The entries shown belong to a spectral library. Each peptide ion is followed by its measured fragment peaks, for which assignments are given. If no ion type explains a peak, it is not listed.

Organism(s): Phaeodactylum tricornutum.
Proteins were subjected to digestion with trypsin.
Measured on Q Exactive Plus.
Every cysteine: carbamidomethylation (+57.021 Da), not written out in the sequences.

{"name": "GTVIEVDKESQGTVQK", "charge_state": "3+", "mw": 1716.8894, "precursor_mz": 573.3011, "peak_mz": [129.102, 130.086, 131.082, 141.066, 147.113, 159.076, 240.134, 257.160, 258.144, 275.170, 472.238, 502.773, 532.310, 560.285, 609.821, 665.337, 674.340, 730.883, 747.397, 859.455, 876.439, 1119.565], "ab": [100, 23, 18, 12, 37, 18, 47, 10, 27, 9, 3, 8, 14, 5, 13, 11, 17, 9, 13, 4, 14, 3], "ann": ["y(1)-H2O", "y(1)-NH3", "a(2)", "b(2)-H2O", "y(1)", "b(2)", "b(3)-H2O", "y(2)-H2O", "b(3)", "y(2)", "internal-EVDK", "y(9)++", "y(5)", "y(10)++", "y(11)++", "y(12)-H2O++", "y(12)++", "y(13)++", "y(7)", "prec++", "y(8)", "y(10)"]}
Assignment confidence: 90%